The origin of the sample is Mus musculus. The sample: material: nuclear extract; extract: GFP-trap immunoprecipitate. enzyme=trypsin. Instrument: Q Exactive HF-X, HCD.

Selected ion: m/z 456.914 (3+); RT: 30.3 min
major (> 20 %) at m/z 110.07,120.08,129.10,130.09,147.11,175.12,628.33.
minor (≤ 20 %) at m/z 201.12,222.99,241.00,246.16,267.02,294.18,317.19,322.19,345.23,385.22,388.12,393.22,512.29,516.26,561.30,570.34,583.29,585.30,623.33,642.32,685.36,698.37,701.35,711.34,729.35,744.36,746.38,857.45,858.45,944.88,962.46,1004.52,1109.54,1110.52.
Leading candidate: IARDEGSKAFFK - 0.99
Monoisotopic mass: 1367.7197 Da
Cleavages seen: 7 of 11
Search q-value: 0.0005
Source protein: ADP/ATP translocase 2 (Slc25a5, P51881)
Species: Mus musculus
Measured neutral mass: 1367.720 Da
Peak identities: 129.10: y1-H2O | 120.08: immonium F | 147.11: y1 | 130.09: y1-NH3 | 628.33: y11 2+ | 512.29: y4 | 294.18: y2 | 585.30: b5 | 642.32: b6 | 729.35: b7 | 711.34: b7-H2O | 857.45: b8